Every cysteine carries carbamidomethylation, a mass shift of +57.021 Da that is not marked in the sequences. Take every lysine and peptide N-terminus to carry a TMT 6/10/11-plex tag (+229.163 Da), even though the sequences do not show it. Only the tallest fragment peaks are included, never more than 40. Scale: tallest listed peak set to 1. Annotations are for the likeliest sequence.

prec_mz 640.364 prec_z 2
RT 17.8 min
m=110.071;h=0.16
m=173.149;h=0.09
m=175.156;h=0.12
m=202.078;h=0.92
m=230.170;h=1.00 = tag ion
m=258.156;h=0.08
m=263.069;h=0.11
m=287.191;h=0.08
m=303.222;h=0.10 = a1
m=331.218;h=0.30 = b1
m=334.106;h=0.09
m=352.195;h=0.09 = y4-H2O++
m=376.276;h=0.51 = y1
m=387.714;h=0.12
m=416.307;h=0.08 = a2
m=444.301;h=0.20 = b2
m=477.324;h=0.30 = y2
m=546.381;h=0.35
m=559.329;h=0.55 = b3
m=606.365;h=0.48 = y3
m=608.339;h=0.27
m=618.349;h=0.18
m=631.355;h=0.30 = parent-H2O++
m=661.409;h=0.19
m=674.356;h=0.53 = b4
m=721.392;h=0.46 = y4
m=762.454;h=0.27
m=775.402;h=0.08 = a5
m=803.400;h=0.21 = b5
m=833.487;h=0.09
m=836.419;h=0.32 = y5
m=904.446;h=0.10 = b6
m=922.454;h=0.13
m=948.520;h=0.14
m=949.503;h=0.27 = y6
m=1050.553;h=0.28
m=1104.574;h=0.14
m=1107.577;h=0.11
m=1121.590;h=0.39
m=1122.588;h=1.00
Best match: TIDDETK
Chance of being right: 90%
PTMs: only the fixed ones
Elemental formula: C49[13C]8H96N10[15N]2O20
Calculated mass: 1278.7073 Da
Bond coverage: 6 of 6
Residues the ladder does not order: none

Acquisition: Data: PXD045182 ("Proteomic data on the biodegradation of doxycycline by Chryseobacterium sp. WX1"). Species: Chryseobacterium sp. P567. Sample details: strain: WX1; material: cells; time: 24 h; medium: doxycycline degradation medium. The proteins were cleaved with trypsin. Measured on Orbitrap Exploris 480 (HCD).